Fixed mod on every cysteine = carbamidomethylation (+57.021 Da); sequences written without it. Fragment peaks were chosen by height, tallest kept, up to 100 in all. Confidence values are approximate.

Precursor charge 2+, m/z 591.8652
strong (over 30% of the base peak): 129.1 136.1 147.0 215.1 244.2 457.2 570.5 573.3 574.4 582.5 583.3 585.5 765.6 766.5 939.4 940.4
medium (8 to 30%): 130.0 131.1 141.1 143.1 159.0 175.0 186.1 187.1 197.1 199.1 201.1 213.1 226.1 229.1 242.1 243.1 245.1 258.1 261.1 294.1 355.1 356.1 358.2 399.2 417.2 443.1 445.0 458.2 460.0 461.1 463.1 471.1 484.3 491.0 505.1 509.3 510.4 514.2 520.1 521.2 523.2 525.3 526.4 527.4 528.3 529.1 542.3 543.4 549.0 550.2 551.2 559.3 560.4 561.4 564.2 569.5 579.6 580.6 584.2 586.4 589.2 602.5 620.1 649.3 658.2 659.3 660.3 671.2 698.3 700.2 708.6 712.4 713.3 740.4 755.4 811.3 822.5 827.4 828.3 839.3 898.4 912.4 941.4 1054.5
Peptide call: QDKVNLKLPK 70%; RSRPSRAKPK 10%
Neutral mass: 1181.716 Da
Assignments, taking the likeliest candidate: y1-H2O at 129.1 | y1 at 147.0 | y2-H2O or b2-H2O at 226.1 | y2 at 244.2 | b3-NH3 at 355.1 | a4 at 443.1 | b4 at 471.1 | precursor-H2O^2+ at 582.5 | b5 at 585.5 | b5 M+1 at 586.4 | b6 at 698.3 | y6 at 712.4 | y7 at 811.3 | y8 or b8 at 939.4 | y9 at 1054.5

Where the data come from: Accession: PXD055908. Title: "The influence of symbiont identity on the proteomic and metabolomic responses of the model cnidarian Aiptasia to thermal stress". Organism: Exaiptasia diaphana. Conditions of this sample: material: host tissue fraction (symbionts removed). Proteins were cut into peptides with trypsin. The peptide ions were fragmented by HCD; the mass spectrometer was Orbitrap Fusion Lumos. Fragments were measured at unit resolution, so match them within 0.5 m/z.